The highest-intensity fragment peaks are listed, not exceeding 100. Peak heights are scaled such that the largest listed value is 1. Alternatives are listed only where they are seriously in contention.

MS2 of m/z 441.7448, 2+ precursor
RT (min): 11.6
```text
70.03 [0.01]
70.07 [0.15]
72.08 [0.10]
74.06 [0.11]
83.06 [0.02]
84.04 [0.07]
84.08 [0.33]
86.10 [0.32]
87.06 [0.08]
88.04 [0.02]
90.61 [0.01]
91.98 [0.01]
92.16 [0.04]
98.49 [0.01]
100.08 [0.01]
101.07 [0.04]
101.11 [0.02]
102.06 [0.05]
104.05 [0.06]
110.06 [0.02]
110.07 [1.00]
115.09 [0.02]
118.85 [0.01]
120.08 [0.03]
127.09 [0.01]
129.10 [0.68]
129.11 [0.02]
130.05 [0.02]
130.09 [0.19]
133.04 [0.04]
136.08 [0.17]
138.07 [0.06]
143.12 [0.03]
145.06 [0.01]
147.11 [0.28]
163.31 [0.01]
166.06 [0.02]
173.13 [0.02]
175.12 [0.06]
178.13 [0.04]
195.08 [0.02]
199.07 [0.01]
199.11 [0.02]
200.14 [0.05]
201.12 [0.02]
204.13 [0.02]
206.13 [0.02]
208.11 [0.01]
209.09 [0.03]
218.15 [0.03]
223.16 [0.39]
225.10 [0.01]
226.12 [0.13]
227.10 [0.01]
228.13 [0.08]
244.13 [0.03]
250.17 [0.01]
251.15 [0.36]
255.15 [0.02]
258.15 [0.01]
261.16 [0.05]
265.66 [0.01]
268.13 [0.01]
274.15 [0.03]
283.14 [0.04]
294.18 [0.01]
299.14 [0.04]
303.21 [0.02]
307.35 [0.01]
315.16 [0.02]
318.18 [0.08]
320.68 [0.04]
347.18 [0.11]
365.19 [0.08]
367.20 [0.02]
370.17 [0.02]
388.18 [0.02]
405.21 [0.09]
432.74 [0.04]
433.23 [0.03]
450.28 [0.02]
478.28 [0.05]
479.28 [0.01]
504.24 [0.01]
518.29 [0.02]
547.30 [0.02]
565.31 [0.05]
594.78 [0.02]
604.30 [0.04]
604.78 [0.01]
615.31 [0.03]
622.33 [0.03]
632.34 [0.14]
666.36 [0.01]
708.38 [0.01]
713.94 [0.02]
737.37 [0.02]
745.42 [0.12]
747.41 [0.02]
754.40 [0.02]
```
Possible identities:
* HLNLSGNK	confident
PTMs: none
Molecular formula: C37H63N13O12
Monoisotopic mass: 881.4719 Da
Precursor mass error: +3.5 ppm
Cleavages seen: 7 of 7
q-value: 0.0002
Neutral mass: 881.475 Da
Stretches of unproven order: none
Fragment assignments: imm K-NH3 (84.08); imm L/I (86.10); imm N (87.06); imm K (101.11); imm H (110.07); y1-H2O (129.10); y1-NH3 (130.09); int. SG (145.06); y1 (147.11); int. LS-CO (173.13); int. LN-CO (200.14); int. LS (201.12); a2 (223.16); int. LN (228.13); y2-NH3 (244.13); b2 (251.15); int. LSG (258.15); y2 (261.16); b5-H2O^2+ (274.15); int. NLS (315.16); y3 (318.18); b3-H2O (347.18); b3 (365.19); y4-NH3 (388.18); y4 (405.21); prec-H2O^2+ (432.74); prec-NH3^2+ (433.23); a4 (450.28); b4 (478.28); y5 (518.29); b5-H2O (547.30); b5 (565.31); y6-NH3 (615.31); b6 (622.33); y6 (632.34); y7 (745.42)

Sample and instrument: The sample is from Mus musculus. The sample: material: brain tryptic digest; dose: 500 ng peptide injected. Digestion of the proteins employed trypsin. Spectra from Q Exactive, fragmentation method HCD.